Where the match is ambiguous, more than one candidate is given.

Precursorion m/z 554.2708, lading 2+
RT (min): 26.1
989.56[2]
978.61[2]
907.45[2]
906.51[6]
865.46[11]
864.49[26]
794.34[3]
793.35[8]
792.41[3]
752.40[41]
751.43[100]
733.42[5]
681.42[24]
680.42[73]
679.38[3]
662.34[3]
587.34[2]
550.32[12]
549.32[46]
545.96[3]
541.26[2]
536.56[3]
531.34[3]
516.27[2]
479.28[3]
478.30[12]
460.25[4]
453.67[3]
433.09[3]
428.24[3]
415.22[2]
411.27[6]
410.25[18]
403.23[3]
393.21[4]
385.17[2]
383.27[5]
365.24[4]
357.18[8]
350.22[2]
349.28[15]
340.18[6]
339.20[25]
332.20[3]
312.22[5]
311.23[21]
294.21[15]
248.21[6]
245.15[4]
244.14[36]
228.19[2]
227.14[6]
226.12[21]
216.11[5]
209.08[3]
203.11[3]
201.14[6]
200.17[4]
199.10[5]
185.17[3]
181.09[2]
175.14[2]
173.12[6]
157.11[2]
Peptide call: ENIAMAETTK
Certainty: very strong
Other candidates: none
Elemental formula: C45H78N12O18S
Mass error: -0.7 ppm
Observed mass: 1106.527 Da
Peaks accounted for:
a2 216.11
b2-H2O 226.12
b2 244.14
y2 248.21
b3-H2O 339.20
y3 349.28
y3 isotope 350.22
b3 357.18
b4-H2O 410.25
b4 428.24
y4-H2O 460.25
y4 478.30
y4 isotope 479.28
b5-H2O 541.26
y5 549.32
y5 isotope 550.32
y6-H2O 662.34
y6 680.42
y6 isotope 681.42
y7-H2O 733.42
y7 751.43
y7 isotope 752.40
y8 864.49
y8 isotope 865.46
y9 978.61

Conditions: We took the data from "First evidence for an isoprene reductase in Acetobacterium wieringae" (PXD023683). Conditions of this sample: organism: enrichment culture (Acetobacterium wieringae and Comamonas sp.); material: cells; medium: H2/bicarbonate minimal medium; treatment: isoprene; time: 10 days. Digest: trypsin. Recorded with HCD fragmentation (instrument: Orbitrap Fusion Lumos). Fragment m/z values are accurate only to about 0.5.